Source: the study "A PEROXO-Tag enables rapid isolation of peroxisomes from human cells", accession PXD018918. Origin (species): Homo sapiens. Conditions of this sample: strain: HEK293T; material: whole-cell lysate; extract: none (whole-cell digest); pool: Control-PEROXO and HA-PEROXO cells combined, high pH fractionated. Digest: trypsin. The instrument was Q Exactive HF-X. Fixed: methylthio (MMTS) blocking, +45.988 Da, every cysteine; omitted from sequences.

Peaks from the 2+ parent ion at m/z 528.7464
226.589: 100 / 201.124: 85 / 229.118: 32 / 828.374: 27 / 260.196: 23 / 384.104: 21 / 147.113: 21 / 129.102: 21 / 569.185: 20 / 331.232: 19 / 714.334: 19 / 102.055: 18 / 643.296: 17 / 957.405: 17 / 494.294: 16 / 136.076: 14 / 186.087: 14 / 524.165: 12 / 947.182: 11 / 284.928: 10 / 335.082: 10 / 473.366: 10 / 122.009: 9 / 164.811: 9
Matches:
1) VENACYALK: confident, 99%
Modified residues: only the fixed ones; Molecular formula: C45H73N11O14S2; Explained intensity: 67%; Bond coverage: 8 of 8; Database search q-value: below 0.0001; Protein match: Translin-associated protein X (TSNAX, Q99598); Location: 253-261; Observed mass: 1055.478 Da
Fragment assignments: 201.124: a2+, 229.118: b2+, 828.374: y7+, 260.196: y2+, 384.104: internal ACY, 147.113: y1+, 129.102: y1-H2O+, 331.232: y3+, 714.334: y6+, 102.055: imm. E, 643.296: y5+, 957.405: y8+, 494.294: y4+, 136.076: imm. Y, 186.087: internal NA, 335.082: internal NAC